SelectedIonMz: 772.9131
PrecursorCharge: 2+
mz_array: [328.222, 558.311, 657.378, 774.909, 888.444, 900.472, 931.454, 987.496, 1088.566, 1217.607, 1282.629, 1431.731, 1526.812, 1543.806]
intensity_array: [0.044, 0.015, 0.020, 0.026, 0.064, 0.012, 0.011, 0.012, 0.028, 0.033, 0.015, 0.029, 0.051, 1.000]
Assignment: IK[+86.0368]ETVDQVEELR (probable)
PTMs: hydroxyisobutyrylation on K2; Chemical formula: C66H113N17O25; Calculated monoisotopic mass: 1543.8094 Da; Share of listed intensity explained: 19%; Cleavages seen: 6 of 11; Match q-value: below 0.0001; From protein: Cytoplasmic dynein 1 heavy chain 1 (Dync1h1, Q9JHU4); Location: 3206-3217; Species: Mus musculus; Precursor neutral mass: 1543.812 Da
Ions assigned:
328.222: b(2)
558.311: b(4)
657.378: b(5)
888.444: y(7)
900.472: b(7)
987.496: y(8)
1088.566: y(9)
1217.607: y(10)
1431.731: y(11)

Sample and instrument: The sample was taken from Mus musculus. Sample details: material: kidney. Cleavage enzyme: trypsin. Tandem mass spectra were obtained on timsTOF Pro. Note that fragments of known charge are reported as if singly charged.